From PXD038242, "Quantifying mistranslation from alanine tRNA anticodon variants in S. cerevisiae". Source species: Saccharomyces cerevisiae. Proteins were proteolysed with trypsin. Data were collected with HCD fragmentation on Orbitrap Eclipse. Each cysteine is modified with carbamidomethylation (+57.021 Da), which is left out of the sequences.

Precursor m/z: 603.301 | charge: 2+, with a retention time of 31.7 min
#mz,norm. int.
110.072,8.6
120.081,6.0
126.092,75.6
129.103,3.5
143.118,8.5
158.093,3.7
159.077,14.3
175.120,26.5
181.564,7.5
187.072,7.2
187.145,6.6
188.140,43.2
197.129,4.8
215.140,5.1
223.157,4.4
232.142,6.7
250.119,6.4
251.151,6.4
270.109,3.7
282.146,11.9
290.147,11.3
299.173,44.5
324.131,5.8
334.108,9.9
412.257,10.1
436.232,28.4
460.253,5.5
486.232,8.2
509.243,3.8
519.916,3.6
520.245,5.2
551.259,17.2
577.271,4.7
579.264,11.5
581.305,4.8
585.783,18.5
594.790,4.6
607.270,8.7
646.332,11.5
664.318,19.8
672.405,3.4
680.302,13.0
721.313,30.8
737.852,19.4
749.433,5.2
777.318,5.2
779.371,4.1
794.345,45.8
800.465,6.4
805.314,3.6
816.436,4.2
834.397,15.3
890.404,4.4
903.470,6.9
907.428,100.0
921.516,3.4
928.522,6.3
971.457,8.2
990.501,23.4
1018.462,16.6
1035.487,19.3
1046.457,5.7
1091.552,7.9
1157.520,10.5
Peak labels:
175.12 y1 +R
232.14 y2 +G
436.23 y4 +GF
551.26 y5 +D
680.30 y6 +E
794.35 y7 +N
907.43 y8 +L
1035.49 y9 +Q
299.17 b2 +K[+42.0106]Q
412.26 b3 +L
158.09 y1-17
777.32 y7-17
890.40 y8-17
1018.46 y9-17
509.24 y9-18^2
282.15 b2-17
143.12 a1
594.79 precursor-17^2
120.08 F immonium
126.09 K(ac)-17 immonium
Best match: K[+42.0106]QLNEDGFGR (99%)
Explained intensity: 52%
Organism: Saccharomyces cerevisiae